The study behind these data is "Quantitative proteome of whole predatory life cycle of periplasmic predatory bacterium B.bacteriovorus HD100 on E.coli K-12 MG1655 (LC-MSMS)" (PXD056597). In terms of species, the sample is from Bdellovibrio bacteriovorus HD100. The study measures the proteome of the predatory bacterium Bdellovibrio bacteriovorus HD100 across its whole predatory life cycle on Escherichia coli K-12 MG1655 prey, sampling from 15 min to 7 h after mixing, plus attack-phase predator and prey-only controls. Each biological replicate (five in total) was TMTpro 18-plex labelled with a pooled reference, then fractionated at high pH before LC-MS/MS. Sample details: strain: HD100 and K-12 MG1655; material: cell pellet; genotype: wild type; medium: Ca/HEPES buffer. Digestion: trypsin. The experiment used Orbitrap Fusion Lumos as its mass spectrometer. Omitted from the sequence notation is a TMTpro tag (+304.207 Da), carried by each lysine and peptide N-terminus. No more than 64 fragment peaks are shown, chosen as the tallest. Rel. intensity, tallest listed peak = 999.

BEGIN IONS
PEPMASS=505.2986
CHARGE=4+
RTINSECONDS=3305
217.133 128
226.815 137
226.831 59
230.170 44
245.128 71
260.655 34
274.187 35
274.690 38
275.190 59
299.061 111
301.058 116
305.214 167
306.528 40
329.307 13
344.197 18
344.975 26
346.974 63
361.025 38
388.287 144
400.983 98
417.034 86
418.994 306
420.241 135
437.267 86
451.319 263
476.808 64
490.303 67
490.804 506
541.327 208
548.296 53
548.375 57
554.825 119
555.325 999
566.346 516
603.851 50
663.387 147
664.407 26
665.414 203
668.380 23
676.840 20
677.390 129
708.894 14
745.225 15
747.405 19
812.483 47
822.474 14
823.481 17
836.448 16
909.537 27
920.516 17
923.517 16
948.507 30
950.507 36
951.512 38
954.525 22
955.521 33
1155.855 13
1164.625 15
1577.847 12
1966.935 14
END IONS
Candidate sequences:
#1 DQKEPFVDK (very strong)
Error: -0.6 ppm; Bond coverage: 8 of 8; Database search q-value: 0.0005; Protein match: Uncharacterized protein (Bd2737, Q6MJN5); Residues: 107-115; Neutral mass: 2017.165 Da
Peak assignments: {"y1 +K": 451.319, "y2 +D": 566.346, "y3 +V": 665.414, "y4 +F": 812.483, "y5 +P": 909.537, "b1 +D": 420.241, "b2 +Q": 548.296, "b3^2 +K": 490.804, "b4^2 +E": 555.325, "b5^2 +P": 603.851, "b6^2 +F": 677.390, "b6-H2O^2": 668.380, "int. PF-CO": 217.133, "int. PF": 245.128, "int. PFV": 344.197, "whole tag": 305.214}